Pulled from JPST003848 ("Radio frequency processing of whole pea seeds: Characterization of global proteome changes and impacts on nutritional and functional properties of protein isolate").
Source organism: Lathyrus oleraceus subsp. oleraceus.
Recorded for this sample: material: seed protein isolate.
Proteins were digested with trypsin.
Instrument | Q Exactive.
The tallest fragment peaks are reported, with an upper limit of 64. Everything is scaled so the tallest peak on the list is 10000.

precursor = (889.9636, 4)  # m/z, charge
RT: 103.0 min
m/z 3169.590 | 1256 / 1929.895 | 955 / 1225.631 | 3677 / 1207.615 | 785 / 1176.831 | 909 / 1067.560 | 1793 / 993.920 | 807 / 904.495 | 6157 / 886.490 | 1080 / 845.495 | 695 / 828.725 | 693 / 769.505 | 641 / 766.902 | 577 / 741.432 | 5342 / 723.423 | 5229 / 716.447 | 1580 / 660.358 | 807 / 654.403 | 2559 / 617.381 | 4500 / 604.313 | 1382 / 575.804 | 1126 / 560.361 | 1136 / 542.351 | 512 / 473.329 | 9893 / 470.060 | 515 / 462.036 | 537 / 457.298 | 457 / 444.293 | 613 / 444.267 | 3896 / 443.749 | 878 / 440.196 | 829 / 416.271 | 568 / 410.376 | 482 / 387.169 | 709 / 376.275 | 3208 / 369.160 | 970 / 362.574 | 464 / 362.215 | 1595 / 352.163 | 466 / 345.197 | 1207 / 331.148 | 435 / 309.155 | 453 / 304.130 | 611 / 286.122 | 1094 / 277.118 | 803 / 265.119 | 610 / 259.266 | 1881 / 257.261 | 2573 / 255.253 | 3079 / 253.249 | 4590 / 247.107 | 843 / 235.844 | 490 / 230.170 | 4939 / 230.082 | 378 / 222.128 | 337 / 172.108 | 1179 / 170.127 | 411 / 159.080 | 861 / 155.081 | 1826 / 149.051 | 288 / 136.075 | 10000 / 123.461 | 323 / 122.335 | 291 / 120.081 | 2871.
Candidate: (+229.16)-DVPLSYYTGILGMPGMTAYTGFFEVGSPK(+229.16) (0.90)
Modified residues: a TMT 6/10/11-plex tag on the N-terminus and a TMT 6/10/11-plex tag on K29
Formula: C160[13C]8H252N32[15N]2O46S2
Precursor mass error: +5.0 ppm
Bond coverage: 13 of 28
From protein: Enoyl reductase (ER) domain-containing protein (KIW84_046204, A0A9D4XML2)
Order not fixed by the main ion series: P3-L4, T8-G9, I10-F23
Assignments:
120.081: imm(F)
136.075: imm(Y)
155.081: internal-PG
230.170: intact tag
247.107: internal-YT-H2O
265.119: internal-YT
277.118: internal-FE
286.122: internal-GMP
304.130: internal-MTA
345.197: b1
352.163: internal-GFF
376.275: y1
387.169: internal-PGMT
416.271: a2
444.267: b2
473.329: y2
542.351: y3-H2O
560.361: y3
617.381: y4
654.403: b4
716.447: y5
723.423: b5-H2O
741.432: b5
845.495: y6
886.490: b6-H2O
904.495: b6
1067.560: b7
1207.615: b9-H2O
1225.631: b9